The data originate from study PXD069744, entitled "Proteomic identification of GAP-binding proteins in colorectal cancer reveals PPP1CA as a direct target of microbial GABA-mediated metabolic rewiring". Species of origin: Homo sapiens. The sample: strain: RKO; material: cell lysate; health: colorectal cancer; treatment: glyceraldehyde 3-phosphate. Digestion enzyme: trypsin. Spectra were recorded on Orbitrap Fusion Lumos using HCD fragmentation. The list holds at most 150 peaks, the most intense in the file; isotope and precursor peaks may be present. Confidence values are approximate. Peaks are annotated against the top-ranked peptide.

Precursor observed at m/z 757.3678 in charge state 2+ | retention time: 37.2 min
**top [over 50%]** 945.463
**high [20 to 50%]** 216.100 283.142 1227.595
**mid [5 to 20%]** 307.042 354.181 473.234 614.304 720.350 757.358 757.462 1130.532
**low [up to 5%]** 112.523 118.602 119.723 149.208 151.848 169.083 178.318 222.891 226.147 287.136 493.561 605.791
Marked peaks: [(720.350, "y6"), (945.463, "y9 +PGA"), (473.234, "y9(2+)"), (1130.532, "y11 +GQ"), (1227.595, "y12 +P"), (614.304, "y12(2+)"), (216.100, "b2 +SQ"), (287.136, "b3 +A"), (605.791, "y12-17(2+)"), (283.142, "int. PGQ"), (354.181, "int. QAPG")]
Candidates:
* SQAPGQPGASQWGSR [fairly confident, 90%]
Mods: none
Elemental formula: C63H96N22O22
Error: +9.3 ppm
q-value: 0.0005
Precursor neutral mass: 1512.721 Da
Residues the ladder does not order: S1-Q2, G5-Q6, P7-A9, S10-R15